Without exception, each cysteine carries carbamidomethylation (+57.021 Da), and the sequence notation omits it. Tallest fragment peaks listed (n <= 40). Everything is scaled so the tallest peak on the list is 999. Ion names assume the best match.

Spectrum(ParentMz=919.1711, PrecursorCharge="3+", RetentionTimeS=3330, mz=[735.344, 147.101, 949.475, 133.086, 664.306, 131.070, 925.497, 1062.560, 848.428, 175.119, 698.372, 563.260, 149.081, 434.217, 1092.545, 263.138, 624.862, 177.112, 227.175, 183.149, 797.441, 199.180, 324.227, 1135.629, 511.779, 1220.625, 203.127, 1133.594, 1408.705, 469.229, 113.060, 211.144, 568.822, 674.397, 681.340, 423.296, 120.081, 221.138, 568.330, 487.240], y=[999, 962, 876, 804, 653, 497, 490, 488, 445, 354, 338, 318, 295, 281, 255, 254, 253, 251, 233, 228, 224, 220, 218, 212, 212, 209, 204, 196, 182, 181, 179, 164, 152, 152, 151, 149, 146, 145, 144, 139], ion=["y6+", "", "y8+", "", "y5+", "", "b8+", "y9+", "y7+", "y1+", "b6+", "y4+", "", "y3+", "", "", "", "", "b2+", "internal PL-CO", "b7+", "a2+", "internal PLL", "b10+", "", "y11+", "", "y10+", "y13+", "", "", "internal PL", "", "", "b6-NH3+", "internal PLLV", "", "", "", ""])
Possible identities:
1. ILEENVVQPLLVSTSAITLATECVR (firm, 99%)
Modifications: only the fixed ones
Mass error: +2.8 ppm
Matched intensity: 59%
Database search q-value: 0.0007
Observed mass: 2754.491 Da

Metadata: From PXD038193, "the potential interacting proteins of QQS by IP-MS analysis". Organism of origin: Arabidopsis thaliana. The digestion used trypsin. The instrument in this experiment was LTQ; ions were fragmented by HCD.